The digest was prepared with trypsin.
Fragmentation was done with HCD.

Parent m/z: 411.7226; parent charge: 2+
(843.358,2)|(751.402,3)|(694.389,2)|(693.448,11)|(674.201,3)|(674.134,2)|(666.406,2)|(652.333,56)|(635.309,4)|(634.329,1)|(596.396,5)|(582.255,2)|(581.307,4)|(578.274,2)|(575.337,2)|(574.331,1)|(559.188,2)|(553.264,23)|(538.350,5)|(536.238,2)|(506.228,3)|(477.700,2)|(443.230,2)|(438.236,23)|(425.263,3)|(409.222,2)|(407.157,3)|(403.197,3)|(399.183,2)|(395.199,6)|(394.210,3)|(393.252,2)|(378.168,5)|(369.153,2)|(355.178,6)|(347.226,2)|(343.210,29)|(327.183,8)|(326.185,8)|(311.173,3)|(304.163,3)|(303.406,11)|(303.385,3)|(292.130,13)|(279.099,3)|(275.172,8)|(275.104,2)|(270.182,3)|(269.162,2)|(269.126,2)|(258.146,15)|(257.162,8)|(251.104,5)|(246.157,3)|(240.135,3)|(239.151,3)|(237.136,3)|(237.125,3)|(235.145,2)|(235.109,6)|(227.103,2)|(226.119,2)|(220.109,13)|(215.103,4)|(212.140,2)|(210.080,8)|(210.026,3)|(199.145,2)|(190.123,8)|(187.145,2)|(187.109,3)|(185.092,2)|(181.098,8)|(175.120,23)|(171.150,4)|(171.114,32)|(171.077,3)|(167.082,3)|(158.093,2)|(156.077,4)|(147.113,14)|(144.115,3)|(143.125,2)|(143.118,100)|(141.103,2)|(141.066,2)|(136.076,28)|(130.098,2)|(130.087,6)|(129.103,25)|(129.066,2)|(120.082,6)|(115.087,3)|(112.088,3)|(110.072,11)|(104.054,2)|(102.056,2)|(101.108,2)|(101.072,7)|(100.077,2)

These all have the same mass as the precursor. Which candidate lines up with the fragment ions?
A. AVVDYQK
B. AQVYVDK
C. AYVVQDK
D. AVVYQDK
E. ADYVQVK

Final answer: A, AVVDYQK.

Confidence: 99%
Ions assigned:
147.113  y1 +K
275.172  y2 +Q
438.236  y3 +Y
553.264  y4 +D
652.333  y5 +V
751.402  y6 +V
171.114  b2 +AV
270.182  b3 +V
129.103  y1-H2O
130.087  y1-NH3
257.162  y2-H2O
258.146  y2-NH3
536.238  y4-NH3
635.309  y5-NH3
143.118  a2
171.150  VV-CO internal
187.109  VD-CO internal
199.145  VV internal
215.103  VD internal
251.104  DY-CO internal
279.099  DY internal
292.130  YQ internal
378.168  VDY internal
407.157  DYQ internal
506.228  VDYQ internal
101.072  imm. Q
101.108  imm. K
136.076  imm. Y